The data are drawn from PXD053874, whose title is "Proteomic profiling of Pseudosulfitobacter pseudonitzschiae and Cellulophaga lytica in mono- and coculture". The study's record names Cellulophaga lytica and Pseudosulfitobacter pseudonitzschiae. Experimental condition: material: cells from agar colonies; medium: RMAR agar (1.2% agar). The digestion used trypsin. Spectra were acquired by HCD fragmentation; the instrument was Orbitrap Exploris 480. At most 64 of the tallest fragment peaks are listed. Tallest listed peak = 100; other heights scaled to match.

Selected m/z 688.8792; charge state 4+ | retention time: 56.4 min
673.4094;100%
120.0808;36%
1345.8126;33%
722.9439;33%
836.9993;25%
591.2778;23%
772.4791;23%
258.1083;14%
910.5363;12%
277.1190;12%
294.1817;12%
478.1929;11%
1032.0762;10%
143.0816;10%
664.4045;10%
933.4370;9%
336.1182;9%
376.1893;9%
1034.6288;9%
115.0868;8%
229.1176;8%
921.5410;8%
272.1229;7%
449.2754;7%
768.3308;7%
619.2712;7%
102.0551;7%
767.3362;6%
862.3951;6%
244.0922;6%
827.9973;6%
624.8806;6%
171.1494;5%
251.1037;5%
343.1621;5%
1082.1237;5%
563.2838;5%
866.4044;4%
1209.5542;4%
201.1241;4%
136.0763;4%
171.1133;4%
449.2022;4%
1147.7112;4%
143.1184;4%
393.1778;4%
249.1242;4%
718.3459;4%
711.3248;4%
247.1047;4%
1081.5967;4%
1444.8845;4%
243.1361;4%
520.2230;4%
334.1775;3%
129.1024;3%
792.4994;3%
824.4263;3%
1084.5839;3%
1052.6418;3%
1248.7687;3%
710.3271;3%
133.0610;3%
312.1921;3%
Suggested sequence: AADYGIVGDAFEVVPTLIEKLKEFK (prob. 0.99)
Chemical formula: C129H202N28O38; Mass error: +5.2 ppm; Matched intensity: 87%; Cleavages seen: 18 of 24; Protein's organism: Cellulophaga lytica; Observed mass: 2751.488 Da; Stretches of unproven order: Y4-G5, G8-D9, L21-E23, F24-K25
Identified fragments:
  294.18 y2
  664.40 y5
  792.50 y6
  921.54 y7
  1034.63 y8
  1147.71 y9
  1248.77 y10
  624.88 y10 2+
  1345.81 y11
  673.41 y11 2+
  449.28 y11 3+
  1444.88 y12
  722.94 y12 2+
  772.48 y13 2+
  837.00 y14 2+
  910.54 y15 2+
  1032.08 y18 2+
  143.08 b2
  258.11 b3
  478.19 b5
  591.28 b6
  862.40 b9
  933.44 b10
  1209.55 b12
  129.10 y1-H2O
  828.00 y14-H2O 2+
  115.09 a2
  563.28 a6
  143.12 int. GI-CO
  171.11 int. GI
  201.12 int. EV-CO
  229.12 int. EV
  243.14 int. IE
  244.09 int. GDA
  249.12 int. FE-CO
  272.12 int. VGD
  277.12 int. FE
  312.19 int. PTL
  334.18 int. YGI
  336.12 int. DYG
  343.16 int. VGDA
  376.19 int. FEV
  449.20 int. DYGI
  102.06 Imm-E
  120.08 Imm-F
  136.08 Imm-Y